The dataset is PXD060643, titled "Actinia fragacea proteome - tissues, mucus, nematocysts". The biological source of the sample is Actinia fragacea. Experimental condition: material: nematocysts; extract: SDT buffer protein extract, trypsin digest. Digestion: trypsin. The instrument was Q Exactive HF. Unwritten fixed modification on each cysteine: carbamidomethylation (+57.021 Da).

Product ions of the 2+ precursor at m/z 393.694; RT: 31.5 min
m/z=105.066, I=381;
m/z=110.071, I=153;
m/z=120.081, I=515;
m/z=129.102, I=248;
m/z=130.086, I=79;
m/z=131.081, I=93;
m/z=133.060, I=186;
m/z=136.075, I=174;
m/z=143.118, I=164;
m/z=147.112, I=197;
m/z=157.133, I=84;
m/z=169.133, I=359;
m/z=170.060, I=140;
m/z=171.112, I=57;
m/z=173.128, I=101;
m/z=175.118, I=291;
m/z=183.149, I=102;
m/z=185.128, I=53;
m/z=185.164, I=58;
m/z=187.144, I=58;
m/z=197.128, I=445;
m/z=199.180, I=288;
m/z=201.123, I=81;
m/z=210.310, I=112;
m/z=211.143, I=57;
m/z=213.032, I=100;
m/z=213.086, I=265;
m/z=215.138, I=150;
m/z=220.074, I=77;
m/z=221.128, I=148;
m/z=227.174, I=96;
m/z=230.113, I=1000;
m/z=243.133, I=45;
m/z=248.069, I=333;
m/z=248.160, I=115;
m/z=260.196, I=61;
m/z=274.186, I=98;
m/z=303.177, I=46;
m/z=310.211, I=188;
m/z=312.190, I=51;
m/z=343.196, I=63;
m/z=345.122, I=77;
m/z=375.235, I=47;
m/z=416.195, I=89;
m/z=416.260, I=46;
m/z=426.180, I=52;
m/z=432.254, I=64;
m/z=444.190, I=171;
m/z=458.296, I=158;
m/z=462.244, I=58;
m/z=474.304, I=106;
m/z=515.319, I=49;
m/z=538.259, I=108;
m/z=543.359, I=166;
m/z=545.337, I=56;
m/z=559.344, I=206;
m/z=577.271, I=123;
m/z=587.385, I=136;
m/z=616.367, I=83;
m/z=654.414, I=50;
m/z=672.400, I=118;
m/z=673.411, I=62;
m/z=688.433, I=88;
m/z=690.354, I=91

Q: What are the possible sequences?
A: SCPVLPN
Posterior probability: 95%

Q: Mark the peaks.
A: 133.060 -> y(1); 213.086 -> y(2)-NH3; 220.074 -> a(2); 230.113 -> y(2); 248.069 -> b(2); 310.211 -> int PVL; 343.196 -> y(3); 345.122 -> b(3); 416.195 -> a(4); 426.180 -> b(4)-H2O; 444.190 -> b(4)

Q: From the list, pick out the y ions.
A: y1, y2 and y3.

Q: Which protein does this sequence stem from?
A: Uncharacterized protein LOC116290938 (LOC116290938, A0A6P8HMQ5, Actinia tenebrosa), residues 93 to 99; the same sequence is also encoded elsewhere (other genes: 1).